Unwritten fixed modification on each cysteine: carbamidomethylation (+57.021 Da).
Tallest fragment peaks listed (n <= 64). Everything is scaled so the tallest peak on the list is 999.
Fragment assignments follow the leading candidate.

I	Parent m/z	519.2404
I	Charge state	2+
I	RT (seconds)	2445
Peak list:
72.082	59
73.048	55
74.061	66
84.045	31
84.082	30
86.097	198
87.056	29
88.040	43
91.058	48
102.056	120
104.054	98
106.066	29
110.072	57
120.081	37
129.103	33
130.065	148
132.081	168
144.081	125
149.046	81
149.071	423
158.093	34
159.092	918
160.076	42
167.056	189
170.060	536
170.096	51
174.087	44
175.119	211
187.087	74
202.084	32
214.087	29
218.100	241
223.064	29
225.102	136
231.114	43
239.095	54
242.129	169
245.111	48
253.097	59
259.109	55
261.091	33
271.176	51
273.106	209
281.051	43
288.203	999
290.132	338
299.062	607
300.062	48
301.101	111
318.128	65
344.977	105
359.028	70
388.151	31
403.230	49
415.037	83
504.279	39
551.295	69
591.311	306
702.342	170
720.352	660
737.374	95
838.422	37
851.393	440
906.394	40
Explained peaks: 175.119 y1, 288.203 y2, 403.230 y3, 504.279 y4, 591.311 y5, 720.352 y6, 851.393 y7, 318.128 b2, 158.093 y1-NH3, 271.176 y2-NH3, 702.342 y6-H2O, 290.132 a2, 261.091 int(ME), 74.061 Imm-T, 84.045 Imm-E-H2O, 86.097 Imm-L/I, 88.040 Imm-D, 102.056 Imm-E, 104.054 Imm-M, 159.092 Imm-W
Call: WMESTDLR 99%
Modifications: none; Theoretical neutral mass: 1036.4648 Da; Error: +1.4 ppm; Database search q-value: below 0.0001; Protein: Uncharacterized protein (Pden_0489, A1AZA7); Location: 91-98; Organism: Paracoccus denitrificans; Stretches of unproven order: none

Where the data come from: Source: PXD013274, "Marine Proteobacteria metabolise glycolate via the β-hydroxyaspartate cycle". Sample organism: Paracoccus denitrificans PD1222. Recorded for this sample: strain: PD1222; material: cells; time: mid-exponential phase; extract: SDS lysate, tryptic peptides (SP3). Protein cleavage by trypsin. The experiment used Q Exactive as its mass spectrometer.